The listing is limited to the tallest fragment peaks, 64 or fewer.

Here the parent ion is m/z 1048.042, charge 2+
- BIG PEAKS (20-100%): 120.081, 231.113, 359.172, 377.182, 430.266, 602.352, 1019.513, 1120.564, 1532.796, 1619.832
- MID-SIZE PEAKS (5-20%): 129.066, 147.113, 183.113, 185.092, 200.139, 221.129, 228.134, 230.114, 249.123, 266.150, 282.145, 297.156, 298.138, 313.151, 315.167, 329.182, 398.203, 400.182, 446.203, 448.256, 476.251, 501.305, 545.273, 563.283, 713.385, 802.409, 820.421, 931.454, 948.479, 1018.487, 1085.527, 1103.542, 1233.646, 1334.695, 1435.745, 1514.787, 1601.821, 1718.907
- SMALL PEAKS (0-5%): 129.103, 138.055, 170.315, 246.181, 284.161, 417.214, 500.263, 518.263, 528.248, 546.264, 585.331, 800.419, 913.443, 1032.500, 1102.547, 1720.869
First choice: FTQVSPTTLTAQW[+31.9898]TAPSVK
P(correct): 90%
Modifications: dioxidation on W13; Monoisotopic mass: 2094.0633 Da; Bonds covered: 16 of 18; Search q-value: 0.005; Residues the ladder does not order: F1-T2, P16-S17
Peak identities: 1532.796 = y14 | 430.266 = y4 | 359.172 = b3-H2O | 1619.832 = y15 | 377.182 = b3 | 602.352 = y6 | 120.081 = immonium F | 1120.564 = y10 | 231.113 = b2-H2O | 1019.513 = y9 | 931.454 = y8-NH3 | 230.114 = internal TQ | 476.251 = b4 | 820.421 = y7 | 501.305 = y5 | 228.134 = internal QV | 1233.646 = y11 | 563.283 = b5 | 1514.787 = y14-H2O | 200.139 = internal QV-CO | 1718.907 = y16 | 948.479 = y8 | 1334.695 = y12 | 315.167 = internal QVS | 297.156 = internal QVS-H2O | 448.256 = a4 | 545.273 = b5-H2O | 249.123 = b2 | 1103.542 = y10-NH3 | 221.129 = a2 | 329.182 = internal TQV | 1435.745 = y13 | 1601.821 = y15-H2O | 147.113 = y1 | 266.150 = internal VSP-H2O | 185.092 = internal SP | 802.409 = y7-H2O | 284.161 = internal VSP | 1102.547 = y10-H2O | 246.181 = y2 | 585.331 = y6-NH3 | 129.103 = y1-H2O

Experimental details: Sample details: strain: H9c2. Enzyme: trypsin. Fragmentation | HCD.